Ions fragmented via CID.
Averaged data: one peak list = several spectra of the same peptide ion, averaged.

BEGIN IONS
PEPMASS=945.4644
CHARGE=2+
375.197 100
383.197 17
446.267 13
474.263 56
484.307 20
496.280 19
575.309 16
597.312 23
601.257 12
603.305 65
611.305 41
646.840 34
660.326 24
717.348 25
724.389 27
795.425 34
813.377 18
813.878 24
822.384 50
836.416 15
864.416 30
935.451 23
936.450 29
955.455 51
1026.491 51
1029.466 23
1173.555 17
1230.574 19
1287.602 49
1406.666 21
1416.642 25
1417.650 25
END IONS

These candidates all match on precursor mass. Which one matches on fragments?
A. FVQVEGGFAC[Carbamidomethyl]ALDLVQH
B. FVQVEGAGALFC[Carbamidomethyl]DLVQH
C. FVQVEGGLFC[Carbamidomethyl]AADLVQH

A - FVQVEGGFAC[Carbamidomethyl]ALDLVQH. Matched b and y ion counts: 19 for A, 11 for B and 13 for C.

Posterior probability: 0.99
Peak annotations:
383.197: y3+ +VQH
496.280: y4+ +L
611.305: y5+ +D
724.389: y6+ +L
795.425: y7+ +A
955.455: y8+ +C[Carbamidomethyl]
1026.491: y9+ +A
1173.555: y10+ +F
1230.574: y11+ +G
1287.602: y12+ +G
1416.642: y13+ +E
822.384: y15++ +QV
375.197: b3+ +FVQ
474.263: b4+ +V
603.305: b5+ +E
660.326: b6+ +G
717.348: b7+ +G
864.416: b8+ +F
935.451: b9+ +A
813.377: y15-H2O++
813.878: y15-NH3++
446.267: a4+
575.309: a5+
836.416: a8+
936.450: precursor-H2O++
1417.650: y13+ isotope